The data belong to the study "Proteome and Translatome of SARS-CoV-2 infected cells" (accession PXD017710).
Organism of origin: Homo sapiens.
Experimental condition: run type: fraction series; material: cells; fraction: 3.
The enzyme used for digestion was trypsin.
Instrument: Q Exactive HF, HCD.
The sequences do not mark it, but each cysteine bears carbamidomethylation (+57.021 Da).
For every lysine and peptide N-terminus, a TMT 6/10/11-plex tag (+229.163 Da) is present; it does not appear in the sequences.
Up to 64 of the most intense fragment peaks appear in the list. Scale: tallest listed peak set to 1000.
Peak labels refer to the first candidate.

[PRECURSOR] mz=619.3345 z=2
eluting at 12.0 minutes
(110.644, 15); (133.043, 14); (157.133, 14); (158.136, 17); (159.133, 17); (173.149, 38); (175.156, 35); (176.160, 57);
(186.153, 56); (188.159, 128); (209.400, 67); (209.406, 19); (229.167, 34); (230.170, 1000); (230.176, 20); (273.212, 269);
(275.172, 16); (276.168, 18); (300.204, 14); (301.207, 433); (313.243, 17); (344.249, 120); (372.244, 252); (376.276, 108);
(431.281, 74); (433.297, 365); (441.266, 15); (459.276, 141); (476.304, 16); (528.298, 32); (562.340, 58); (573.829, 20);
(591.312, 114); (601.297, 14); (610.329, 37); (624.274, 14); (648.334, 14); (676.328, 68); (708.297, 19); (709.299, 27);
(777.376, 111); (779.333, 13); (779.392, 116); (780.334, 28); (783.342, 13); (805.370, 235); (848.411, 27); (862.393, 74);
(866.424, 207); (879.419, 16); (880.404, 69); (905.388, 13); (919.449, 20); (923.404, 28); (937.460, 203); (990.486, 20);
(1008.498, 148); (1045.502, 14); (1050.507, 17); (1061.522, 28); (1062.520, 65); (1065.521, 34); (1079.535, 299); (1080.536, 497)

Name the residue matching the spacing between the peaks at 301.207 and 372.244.
The observed gap, 71.037, agrees with the residue mass of alanine (A), 71.037.

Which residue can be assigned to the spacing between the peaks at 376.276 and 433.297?
Here the gap is 57.021, a match for glycine (G) with its residue mass of 57.021.

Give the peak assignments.
376.28: y1 +K
433.30: y2 +G
562.34: y3 +E
779.39: y5 +CG
866.42: y6 +S
937.46: y7 +A
301.21: b1 +A
372.24: b2 +A
459.28: b3 +S
676.33: b5 +CG
805.37: b6 +E
862.39: b7 +G
848.41: y6-H2O
919.45: y7-H2O
441.27: b3-H2O
601.30: b4-H2O
273.21: a1
344.25: a2
431.28: a3
648.33: a5
777.38: a6
610.33: prec-H2O(2+)
133.04: C(cam) immonium
230.17: cleaved tag

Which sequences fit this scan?
AASCGEGK (confidence 0.99)